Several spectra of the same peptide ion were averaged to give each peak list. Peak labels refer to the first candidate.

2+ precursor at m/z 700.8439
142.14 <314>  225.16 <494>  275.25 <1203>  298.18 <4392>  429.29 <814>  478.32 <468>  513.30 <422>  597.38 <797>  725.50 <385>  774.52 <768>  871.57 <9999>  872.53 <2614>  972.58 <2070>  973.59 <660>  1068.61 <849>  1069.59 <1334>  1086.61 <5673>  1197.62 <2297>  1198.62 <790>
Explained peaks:
| m/z | ion |
|---|---|
| 275.25 | y3 |
| 774.52 | y8 |
| 871.57 | y9 |
| 972.58 | y10 |
| 1086.61 | y11 |
| 429.29 | b3 |
| 1068.61 | y11-H2O |
| 1069.59 | y11-NH3 |
| 1197.62 | y12-NH3 |
| 298.18 | b2-NH3 |
| 513.30 | b4-NH3 |
| 872.53 | y9 isotope |
| 973.59 | y10 isotope |
| 1198.62 | y12-NH3 isotope |
Sequence: WQNTPLADAEGAK
Estimated probability: 90%
Modified residues: none
Explained intensity: 93%
Bond coverage: 5 of 12

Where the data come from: Species sampled: Zea mays. MS/MS fragmentation: HCD. Expect fragment mass errors of up to 0.5 m/z.